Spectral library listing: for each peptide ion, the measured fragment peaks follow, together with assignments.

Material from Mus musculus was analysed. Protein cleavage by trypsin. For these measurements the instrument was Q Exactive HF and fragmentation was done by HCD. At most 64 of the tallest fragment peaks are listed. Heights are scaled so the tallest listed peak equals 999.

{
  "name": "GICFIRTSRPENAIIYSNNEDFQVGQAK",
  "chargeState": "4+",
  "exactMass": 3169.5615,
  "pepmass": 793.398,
  "x": [101.071, 102.055, 120.081, 129.102, 130.086, 136.076, 147.113, 201.087, 218.150, 244.093, 244.165, 272.124, 301.303, 301.348, 403.230, 428.250, 502.299, 556.835, 613.332, 630.358, 631.350, 637.371, 637.862, 688.360, 709.369, 717.363, 723.368, 724.381, 755.036, 760.390, 760.713, 765.913, 777.425, 779.910, 787.401, 789.400, 822.456, 836.453, 892.452, 903.990, 917.983, 926.458, 947.507, 952.497, 961.499, 975.992, 1001.541, 1003.482, 1004.535, 1005.021, 1018.523, 1021.496, 1060.536, 1067.032, 1068.033, 1071.581, 1072.571, 1075.543, 1135.536, 1180.562, 1189.072, 1197.583, 1201.618, 1271.613],
  "I": [82, 76, 394, 119, 101, 409, 198, 63, 256, 73, 210, 103, 79, 67, 683, 118, 414, 68, 145, 222, 72, 87, 82, 67, 63, 71, 312, 83, 80, 97, 117, 136, 326, 811, 170, 101, 235, 999, 476, 151, 605, 92, 79, 165, 283, 248, 80, 69, 92, 62, 358, 149, 72, 83, 162, 66, 64, 115, 67, 93, 177, 241, 64, 72],
  "label": ["imm Q", "imm E", "imm F", "y1-H2O", "y1-NH3", "imm Y", "y1", "", "y2", "internal EN", "", "", "", "", "y4", "", "y5", "", "y6-NH3", "y6", "", "", "", "", "", "b19(3+)", "b13(2+)", "", "", "", "", "", "y7", "b14(2+)", "", "", "", "b15(2+)", "y8", "", "b16(2+)", "", "", "b17-H2O(2+)", "b17(2+)", "", "", "y9-H2O", "", "", "b18(2+)", "y9", "", "b19-NH3(2+)", "", "", "", "b19(2+)", "y10", "", "b21-NH3(2+)", "b21(2+)", "", ""]
}
Estimated confidence: high